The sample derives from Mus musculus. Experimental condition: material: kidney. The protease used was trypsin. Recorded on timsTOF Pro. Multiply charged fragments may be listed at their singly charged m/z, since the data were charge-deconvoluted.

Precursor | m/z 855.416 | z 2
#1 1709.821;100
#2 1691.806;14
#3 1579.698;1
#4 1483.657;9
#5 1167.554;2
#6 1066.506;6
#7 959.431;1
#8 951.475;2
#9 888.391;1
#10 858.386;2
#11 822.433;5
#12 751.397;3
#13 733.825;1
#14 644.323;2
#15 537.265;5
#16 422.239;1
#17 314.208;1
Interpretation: LLSDNTDEAK[+86.0368]DFQK [90%]
PTMs: hydroxyisobutyrylation on K10 | Bond coverage: 9 of 13 | Protein: Tetraspanin-8 (Tspan8, Q8R3G9) | Protein positions: 127-140 | Protein's organism: Mus musculus | Measured neutral mass: 1708.817 Da
Annotated peaks: 314.208: b3+, 422.239: y3+, 537.265: y4+, 644.323: b6+, 733.825: y12-NH3++, 751.397: y5+, 822.433: y6+, 888.391: b8+, 951.475: y7+, 959.431: b9+, 1066.506: y8+, 1167.554: y9+, 1483.657: y12+, 1579.698: y13-NH3+, 1709.821: p+